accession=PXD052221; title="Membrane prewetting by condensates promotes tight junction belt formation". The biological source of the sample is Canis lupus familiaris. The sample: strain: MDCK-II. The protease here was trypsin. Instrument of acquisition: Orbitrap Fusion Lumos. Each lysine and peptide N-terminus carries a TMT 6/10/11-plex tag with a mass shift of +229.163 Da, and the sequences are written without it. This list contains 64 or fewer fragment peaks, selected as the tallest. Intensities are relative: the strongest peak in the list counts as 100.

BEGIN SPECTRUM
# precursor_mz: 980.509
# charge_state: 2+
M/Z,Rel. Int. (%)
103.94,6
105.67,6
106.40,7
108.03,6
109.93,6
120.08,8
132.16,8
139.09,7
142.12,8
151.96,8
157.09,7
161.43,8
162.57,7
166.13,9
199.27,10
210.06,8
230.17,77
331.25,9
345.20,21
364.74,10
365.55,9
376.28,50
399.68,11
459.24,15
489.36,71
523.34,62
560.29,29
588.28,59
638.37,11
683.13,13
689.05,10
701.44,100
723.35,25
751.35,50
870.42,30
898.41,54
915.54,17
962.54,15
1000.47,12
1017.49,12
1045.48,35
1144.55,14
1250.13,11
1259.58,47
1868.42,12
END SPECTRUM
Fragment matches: {"376.28": "y1+", "489.36": "y2+", "701.44": "y4+", "915.54": "y6+", "345.20": "b1+", "459.24": "b2+", "588.28": "b3+", "751.35": "b4+", "898.41": "b5+", "1045.48": "b6+", "1144.55": "b7+", "1259.58": "b8+", "560.29": "a3+", "723.35": "a4+", "870.42": "a5+", "1017.49": "a6+", "120.08": "F immonium", "230.17": "cleaved tag"}
Peptide call: DNEYFFVDPDLK - 99%
PTMs: only the fixed ones
Molecular formula: C86[13C]8H136N16[15N]2O27
Calculated monoisotopic mass: 1959.0031 Da
Explained intensity: 71%
Backbone bonds with an ion: 10 of 11
Source protein: Tyrosine-protein phosphatase non-receptor type 13 (PTPN13, A0A8C0MGR5)
Residues: 634-645
Organism: Canis lupus
Precursor neutral mass: 1959.003 Da
Residues the ladder does not order: P9-D10